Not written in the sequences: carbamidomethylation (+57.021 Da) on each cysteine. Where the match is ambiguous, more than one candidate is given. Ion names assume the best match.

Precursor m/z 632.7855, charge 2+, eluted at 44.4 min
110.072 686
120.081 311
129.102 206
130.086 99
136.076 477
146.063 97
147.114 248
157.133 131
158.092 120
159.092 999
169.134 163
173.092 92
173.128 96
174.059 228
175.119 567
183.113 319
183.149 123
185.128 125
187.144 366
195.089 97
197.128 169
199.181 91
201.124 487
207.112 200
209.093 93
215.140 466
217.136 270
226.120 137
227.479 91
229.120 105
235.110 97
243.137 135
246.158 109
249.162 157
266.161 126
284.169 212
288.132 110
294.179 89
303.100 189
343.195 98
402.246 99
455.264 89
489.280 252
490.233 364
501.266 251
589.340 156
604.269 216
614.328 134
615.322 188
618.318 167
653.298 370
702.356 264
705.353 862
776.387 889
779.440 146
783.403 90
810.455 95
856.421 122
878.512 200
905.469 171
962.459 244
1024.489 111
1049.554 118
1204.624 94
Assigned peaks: y1 +R = 175.119; y4 +GAV = 402.246; y5 +S = 489.280; y6 +E = 618.318; y7 +S = 705.353; y8 +A = 776.387; y9 +W = 962.459; b1 +(ac)-M = 174.059; b2 +E = 303.100; y1-NH3 = 158.092; a1 = 146.063; immonium W = 159.092
Possible peptides:
1. (ac)-MEWASESGAVR [high, 99%]
Mods: acetylation on the N-terminus
Theoretical neutral mass: 1263.5554 Da
Error: +0.8 ppm
Matched intensity: 32%
Backbone bonds with an ion: 8 of 10
Source protein: Endoplasmic reticulum metallopeptidase 1 (ERMP1, F1MI95)
Protein positions: 3-13
Species: Bos taurus
Stretches of unproven order: G8-V10

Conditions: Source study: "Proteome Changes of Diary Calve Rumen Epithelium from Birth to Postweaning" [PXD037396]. Sampled organism(s): Bos taurus. The sample: strain: Holstein; material: rumen epithelium. Proteins were subjected to digestion with trypsin. The measurements used Q Exactive HF as the mass spectrometer and HCD for fragmentation.